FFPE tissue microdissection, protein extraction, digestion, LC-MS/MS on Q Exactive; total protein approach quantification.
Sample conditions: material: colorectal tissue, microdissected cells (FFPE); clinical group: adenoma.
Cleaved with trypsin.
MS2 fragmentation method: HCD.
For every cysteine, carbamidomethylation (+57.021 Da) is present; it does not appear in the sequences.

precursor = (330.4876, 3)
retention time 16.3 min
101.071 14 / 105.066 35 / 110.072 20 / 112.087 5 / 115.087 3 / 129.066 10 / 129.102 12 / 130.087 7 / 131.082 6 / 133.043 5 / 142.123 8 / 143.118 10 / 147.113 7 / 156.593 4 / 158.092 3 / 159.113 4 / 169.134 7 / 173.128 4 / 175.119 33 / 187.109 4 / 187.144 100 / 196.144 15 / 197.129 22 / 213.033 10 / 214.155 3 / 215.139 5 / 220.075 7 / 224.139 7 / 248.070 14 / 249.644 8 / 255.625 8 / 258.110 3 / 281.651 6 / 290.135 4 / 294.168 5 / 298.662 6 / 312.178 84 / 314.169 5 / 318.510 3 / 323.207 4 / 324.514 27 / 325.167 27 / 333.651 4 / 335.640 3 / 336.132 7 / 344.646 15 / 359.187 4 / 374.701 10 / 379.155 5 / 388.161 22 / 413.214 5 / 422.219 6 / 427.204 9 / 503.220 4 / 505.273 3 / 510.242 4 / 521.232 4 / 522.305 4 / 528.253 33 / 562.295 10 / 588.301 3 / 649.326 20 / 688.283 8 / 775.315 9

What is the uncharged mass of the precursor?
Result 988.441 Da; calc: (m/z − 1.00728) × 3.

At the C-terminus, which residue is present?
Arginine (R)

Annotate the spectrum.
110.07: immonium H
112.09: immonium R-NH3
133.04: immonium C(cam)
156.59: y2 2+
158.09: y1-NH3
175.12: y1
187.14: a2
197.13: b2-H2O
215.14: b2
220.08: int(SC-CO)
248.07: int(SC)
255.63: y4-H2O 2+
294.17: y2-H2O
312.18: y2
335.64: y5-H2O 2+
336.13: y5-NH3 2+
344.65: y5 2+
379.16: y6-H2O 2+
388.16: y6 2+
427.20: y3
510.24: y4-H2O
528.25: y4
688.28: y5
775.32: y6

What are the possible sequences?
TISCTDHR
Reliability: 0.99

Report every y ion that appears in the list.
y1, y2, y3, y4, y5 and y6.